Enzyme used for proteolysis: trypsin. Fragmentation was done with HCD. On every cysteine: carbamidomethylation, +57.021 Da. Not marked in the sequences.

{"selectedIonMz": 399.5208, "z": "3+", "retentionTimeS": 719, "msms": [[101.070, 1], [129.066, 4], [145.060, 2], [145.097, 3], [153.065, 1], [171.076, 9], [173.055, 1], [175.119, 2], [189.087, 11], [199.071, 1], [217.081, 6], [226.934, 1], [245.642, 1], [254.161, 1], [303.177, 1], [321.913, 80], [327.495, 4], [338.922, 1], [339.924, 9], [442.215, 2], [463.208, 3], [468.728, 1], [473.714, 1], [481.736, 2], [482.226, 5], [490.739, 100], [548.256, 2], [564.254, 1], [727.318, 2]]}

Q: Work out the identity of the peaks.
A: 175.119 -> y1 | 303.177 -> y2 | 463.208 -> y3 | 564.254 -> y4 | 727.318 -> y5 | 442.215 -> y6^2 | 490.739 -> y7^2 | 327.495 -> y7^3 | 548.256 -> y8^2 | 217.081 -> b2 | 481.736 -> y7-H2O^2 | 482.226 -> y7-NH3^2 | 199.071 -> b2-H2O | 189.087 -> a2 | 254.161 -> int(PR) | 101.070 -> Q immonium

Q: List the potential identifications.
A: TDPRYTCQR
Est. probability: 99%